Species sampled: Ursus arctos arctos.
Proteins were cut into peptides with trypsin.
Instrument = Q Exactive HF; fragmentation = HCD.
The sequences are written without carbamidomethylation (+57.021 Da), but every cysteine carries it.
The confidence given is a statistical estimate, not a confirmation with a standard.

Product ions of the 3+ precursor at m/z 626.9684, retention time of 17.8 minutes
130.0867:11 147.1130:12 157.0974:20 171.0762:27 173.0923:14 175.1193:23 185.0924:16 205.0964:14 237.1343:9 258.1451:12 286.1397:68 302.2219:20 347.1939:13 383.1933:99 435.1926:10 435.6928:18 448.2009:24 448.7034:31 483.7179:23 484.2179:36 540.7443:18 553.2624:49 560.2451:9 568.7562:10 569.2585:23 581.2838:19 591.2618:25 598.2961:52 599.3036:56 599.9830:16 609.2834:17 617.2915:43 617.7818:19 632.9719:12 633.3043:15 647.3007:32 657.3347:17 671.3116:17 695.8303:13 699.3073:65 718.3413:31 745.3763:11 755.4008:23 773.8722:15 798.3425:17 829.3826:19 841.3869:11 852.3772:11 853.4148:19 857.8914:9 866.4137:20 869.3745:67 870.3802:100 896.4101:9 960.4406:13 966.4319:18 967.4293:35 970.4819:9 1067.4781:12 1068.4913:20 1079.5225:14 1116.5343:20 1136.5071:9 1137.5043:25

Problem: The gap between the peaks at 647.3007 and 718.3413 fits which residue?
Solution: The residue mass of alanine (A) is 71.0371, which matches the gap of 71.0406.

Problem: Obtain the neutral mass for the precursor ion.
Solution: The expression (m/z − 1.00728) × 3 evaluates to 1877.883 Da.

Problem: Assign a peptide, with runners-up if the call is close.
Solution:
#1 FGQGVHHGVNQAGNEAEK - confident, 99%

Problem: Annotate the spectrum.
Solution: {"y_6": 647.3007, "y_7": 718.3413, "y_17^2+": 866.4137, "y_11": 1116.5343, "b_11^2+": 581.2838, "b_6-NH3": 609.2834, "y_15^2+": 773.8722, "b_2": 205.0964, "y_13^2+": 695.8303, "y_3": 347.1939, "y_9": 960.4406, "y_2-H2O": 258.1451, "y_1": 147.1130, "y_1-NH3": 130.0867, "b_17-H2O^2+": 857.8914}